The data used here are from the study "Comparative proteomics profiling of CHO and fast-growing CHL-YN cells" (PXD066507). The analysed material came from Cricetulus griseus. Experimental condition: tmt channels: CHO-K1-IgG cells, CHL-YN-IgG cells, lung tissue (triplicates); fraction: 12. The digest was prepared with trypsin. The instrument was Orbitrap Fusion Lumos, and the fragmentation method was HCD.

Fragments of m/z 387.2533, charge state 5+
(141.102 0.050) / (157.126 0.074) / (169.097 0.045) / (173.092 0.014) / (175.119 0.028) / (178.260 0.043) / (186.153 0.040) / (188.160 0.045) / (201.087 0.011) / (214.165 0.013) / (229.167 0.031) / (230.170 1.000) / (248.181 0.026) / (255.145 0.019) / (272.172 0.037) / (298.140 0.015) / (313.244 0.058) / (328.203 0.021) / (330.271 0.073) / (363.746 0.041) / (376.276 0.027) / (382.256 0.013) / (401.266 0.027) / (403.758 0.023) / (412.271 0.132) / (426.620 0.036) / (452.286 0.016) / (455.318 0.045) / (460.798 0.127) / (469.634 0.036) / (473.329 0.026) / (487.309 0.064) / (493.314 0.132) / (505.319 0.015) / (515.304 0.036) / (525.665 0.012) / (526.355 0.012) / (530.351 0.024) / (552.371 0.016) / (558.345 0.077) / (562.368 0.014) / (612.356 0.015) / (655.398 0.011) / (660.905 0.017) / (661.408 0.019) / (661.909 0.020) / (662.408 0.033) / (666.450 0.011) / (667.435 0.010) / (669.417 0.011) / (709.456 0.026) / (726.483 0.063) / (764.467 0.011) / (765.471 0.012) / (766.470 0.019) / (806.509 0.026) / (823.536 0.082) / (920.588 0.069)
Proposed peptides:
  K(+229.16)PAEK(+229.16)PPPK(+229.16)PR - probable
  (+229.16)-KPAEK(+229.16)PPPK(+229.16)PR - unlikely
These differ only in where the modification sits.
Modifications: a TMT 6/10/11-plex tag on K1, a TMT 6/10/11-plex tag on K5 and a TMT 6/10/11-plex tag on K9
Calculated monoisotopic mass: 1931.2289 Da
Mass error: +0.6 ppm
Intensity explained: 71%
Residues the ladder does not order: P8-K9
Interpreted peaks (first sequence): 175.119 y1; 272.172 y2; 726.483 y4; 363.746 y4²⁺; 823.536 y5; 412.271 y5²⁺; 920.588 y6; 460.798 y6²⁺; 426.620 y7³⁺; 469.634 y8³⁺; 493.314 y9³⁺; 525.665 y10³⁺; 455.318 b2; 526.355 b3; 655.398 b4; 328.203 b4²⁺; 255.145 y2-NH3; 709.456 y4-NH3; 806.509 y5-NH3; 403.758 y5-NH3²⁺; 452.286 y6-NH3²⁺; 330.271 a1; 298.140 internal PAE; 552.371 internal K(+229.16)PP; 558.345 internal AEK(+229.16); 230.170 whole tag